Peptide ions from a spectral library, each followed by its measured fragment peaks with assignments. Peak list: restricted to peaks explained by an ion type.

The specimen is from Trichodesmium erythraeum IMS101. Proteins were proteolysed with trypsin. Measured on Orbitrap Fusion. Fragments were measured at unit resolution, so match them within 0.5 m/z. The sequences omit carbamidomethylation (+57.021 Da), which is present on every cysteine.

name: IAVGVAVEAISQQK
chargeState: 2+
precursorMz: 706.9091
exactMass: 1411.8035
mass: [157.12,185.05,275.05,284.01,341.22,490.32,565.22,603.23,674.24,698.12,739.43,803.39,804.36,902.39,973.44,974.47,1129.51]
i: [34,96,41,49,45,64,34,53,41,31,43,84,39,52,100,44,79]
ann: ["a2","b2","y2","b3","b4","y4","y11++","y5","y6","precursor-H2O++","b8","y7","y7 M+1","y8","y9","y9 M+1","y11"]
Conf.: 0.99